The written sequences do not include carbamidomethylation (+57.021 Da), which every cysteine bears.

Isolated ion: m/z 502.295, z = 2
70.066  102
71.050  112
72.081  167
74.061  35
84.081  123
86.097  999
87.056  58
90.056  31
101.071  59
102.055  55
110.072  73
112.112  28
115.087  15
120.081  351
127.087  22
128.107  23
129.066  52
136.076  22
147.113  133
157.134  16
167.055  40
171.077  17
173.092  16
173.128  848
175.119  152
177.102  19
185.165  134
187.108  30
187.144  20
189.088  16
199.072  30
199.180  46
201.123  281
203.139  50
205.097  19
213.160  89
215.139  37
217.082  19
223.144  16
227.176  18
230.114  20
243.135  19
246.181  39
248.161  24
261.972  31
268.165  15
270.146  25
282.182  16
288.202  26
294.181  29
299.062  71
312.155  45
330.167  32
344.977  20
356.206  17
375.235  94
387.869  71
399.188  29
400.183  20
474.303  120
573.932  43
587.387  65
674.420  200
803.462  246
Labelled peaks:
| m/z | ion |
|---|---|
| 175.119 | y1 |
| 288.202 | y2 |
| 375.235 | y3 |
| 474.303 | y4 |
| 587.387 | y5 |
| 674.420 | y6 |
| 803.462 | y7 |
| 201.123 | b2 |
| 330.167 | b3 |
| 312.155 | b3-18 |
| 399.188 | b4-18 |
| 173.128 | a2 |
| 185.165 | int. IV-28 |
| 187.108 | int. VS |
| 189.088 | int. ES-28 |
| 199.072 | int. ES-18 |
| 213.160 | int. IV |
| 215.139 | int. LE-28 |
| 217.082 | int. ES |
| 243.135 | int. LE |
| 72.081 | immonium V |
| 86.097 | immonium L/I |
| 102.055 | immonium E |
Putative peptide: SLESIVSIR
Confidence in the match: near certain, 99%
Other possibilities: none
PTMs: none | Calculated monoisotopic mass: 1002.5710 Da | Backbone bonds with an ion: 7 of 8 | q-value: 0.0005 | Protein: Collagen alpha-2(VI) chain (COL6A2, A0A8C0T5Q7) | Location: 129-137 | Residues the ladder does not order: S1-L2

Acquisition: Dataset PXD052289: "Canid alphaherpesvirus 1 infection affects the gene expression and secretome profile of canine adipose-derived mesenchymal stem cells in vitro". Sample origin: Canis lupus familiaris. Sample details: material: secretome (conditioned medium) of adipose-derived mesenchymal stem cells; medium: DMEM low glucose. Protease for the digest: trypsin. The peptides were measured on Q Exactive Plus.